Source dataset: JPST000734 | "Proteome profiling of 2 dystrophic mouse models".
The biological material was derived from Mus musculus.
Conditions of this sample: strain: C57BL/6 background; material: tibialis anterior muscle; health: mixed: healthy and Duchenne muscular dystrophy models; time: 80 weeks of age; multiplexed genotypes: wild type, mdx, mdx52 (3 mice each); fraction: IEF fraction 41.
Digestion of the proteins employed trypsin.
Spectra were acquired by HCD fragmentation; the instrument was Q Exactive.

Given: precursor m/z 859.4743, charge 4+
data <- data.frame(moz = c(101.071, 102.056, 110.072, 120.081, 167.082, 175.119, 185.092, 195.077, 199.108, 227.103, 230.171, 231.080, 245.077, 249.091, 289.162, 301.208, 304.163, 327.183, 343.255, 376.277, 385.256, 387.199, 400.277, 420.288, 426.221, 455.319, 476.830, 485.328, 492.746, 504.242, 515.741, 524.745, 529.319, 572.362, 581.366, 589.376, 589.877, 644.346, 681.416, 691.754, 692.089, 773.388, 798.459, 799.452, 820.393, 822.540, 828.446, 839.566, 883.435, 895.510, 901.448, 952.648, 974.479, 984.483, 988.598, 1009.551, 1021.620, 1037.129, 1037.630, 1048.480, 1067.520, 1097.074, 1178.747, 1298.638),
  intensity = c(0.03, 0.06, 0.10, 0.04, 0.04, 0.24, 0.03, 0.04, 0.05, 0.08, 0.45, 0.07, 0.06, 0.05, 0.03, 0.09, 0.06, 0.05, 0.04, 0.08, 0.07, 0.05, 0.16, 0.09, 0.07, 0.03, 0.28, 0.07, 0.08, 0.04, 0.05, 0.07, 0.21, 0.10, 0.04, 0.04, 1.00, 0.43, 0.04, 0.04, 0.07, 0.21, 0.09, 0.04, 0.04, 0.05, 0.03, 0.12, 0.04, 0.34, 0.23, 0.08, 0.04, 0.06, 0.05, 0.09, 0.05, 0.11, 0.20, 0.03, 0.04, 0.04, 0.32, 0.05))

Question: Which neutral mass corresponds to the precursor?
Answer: 3433.868 Da. Working: subtract the proton mass 1.00728 from the m/z, then multiply by 4.

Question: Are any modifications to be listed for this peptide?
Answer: The answer is yes: a TMT 6/10/11-plex tag on the N-terminus, oxidation on M7, a TMT 6/10/11-plex tag on K14 and a TMT 6/10/11-plex tag on K21.

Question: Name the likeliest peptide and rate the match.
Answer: [TMT6plex]-AVEDEQM[Oxidation]TVNPPEK[TMT6plex]VDPELPK[TMT6plex]PLR (near certain)

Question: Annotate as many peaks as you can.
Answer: y1 = 175.119, y3 = 385.256, y5 = 839.566, y5²⁺ = 420.288, y6 = 952.648, y6²⁺ = 476.830, y8 = 1178.747, y8²⁺ = 589.877, y13²⁺ = 988.598, y14²⁺ = 1037.129, y14³⁺ = 691.754, b1 = 301.208, b2 = 400.277, b3 = 529.319, b4 = 644.346, b5 = 773.388, b6 = 901.448, b7 = 1048.480, y5-NH3 = 822.540, y8-NH3²⁺ = 581.366, b6-H2O = 883.435, b7-CH4SO = 984.483, b10-CH4SO = 1298.638, int(PE-CO) = 199.108, int(PE) = 227.103, int(M[Oxidation]T-H2O) = 231.080, int(ED) = 245.077, int(M[Oxidation]T) = 249.091, int(PK[TMT6plex]) = 455.319, int(K[TMT6plex]VD) = 572.362, int(PPEK[TMT6plex]) = 681.416, int(PEK[TMT6plex]VD) = 798.459, int(PPEK[TMT6plex]VD) = 895.510, Q immonium = 101.071, E immonium = 102.056, cleaved tag = 230.171, y14³⁺ isotope = 692.089, y14²⁺ isotope = 1037.630

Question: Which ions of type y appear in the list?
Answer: y1, y3, y5, y6, y8, y13 and y14.

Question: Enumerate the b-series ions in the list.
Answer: b1, b2, b3, b4, b5, b6 and b7.

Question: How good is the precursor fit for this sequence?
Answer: That is an error of -1.6 ppm, since the calculated m/z is 859.4757.